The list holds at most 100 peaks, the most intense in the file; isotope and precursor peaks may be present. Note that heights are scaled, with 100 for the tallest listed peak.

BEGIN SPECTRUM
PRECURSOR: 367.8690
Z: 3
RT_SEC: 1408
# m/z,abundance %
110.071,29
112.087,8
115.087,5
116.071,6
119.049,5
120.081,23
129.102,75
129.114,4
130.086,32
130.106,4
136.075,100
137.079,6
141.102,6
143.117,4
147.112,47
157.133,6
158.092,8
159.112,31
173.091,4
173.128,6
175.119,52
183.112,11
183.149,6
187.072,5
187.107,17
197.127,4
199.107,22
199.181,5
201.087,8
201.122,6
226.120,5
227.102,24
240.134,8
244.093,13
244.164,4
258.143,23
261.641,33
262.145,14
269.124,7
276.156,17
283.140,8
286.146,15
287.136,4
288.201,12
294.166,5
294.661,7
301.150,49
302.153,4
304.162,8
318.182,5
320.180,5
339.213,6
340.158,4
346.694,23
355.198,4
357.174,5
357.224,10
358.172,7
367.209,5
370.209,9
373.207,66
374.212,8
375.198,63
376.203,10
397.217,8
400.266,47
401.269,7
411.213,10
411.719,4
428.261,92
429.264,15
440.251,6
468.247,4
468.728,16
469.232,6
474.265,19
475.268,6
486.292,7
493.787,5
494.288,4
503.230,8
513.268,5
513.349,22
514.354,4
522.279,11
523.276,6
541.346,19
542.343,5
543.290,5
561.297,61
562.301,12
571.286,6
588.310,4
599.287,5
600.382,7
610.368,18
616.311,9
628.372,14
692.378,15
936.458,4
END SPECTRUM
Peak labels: y1 +K (147.112); y2 +E (276.156); y3 +P (373.207); y3^2 (187.107); y4 +L (486.292); b4 (503.230); b5 +L (616.311); y1-H2O (129.102); y1-NH3 (130.086); y2-H2O (258.143); y3-H2O (355.198); b5-NH3 (599.287); y1-H2O 13C (130.106); y3 13C (374.212)
Interpretation: MKDQLLPEK 0.99
Modified residues: none | Molecular formula: C48H84N12O15S | Monoisotopic mass: 1100.5900 Da | Precursor mass error: -4.4 ppm | Bond coverage: 5 of 8 | Organism: Homo sapiens | Observed mass: 1100.585 Da

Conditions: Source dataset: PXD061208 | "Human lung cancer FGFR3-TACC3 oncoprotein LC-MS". Sample from Homo sapiens. Conditions of this sample: strain: A549; material: cell lysate immunoprecipitate; genotype: FGFR3 overexpression; extract: anti-FLAG immunoprecipitation. The peptides result from digestion with trypsin. Note that the data were acquired on Orbitrap Exploris 480 with HCD fragmentation.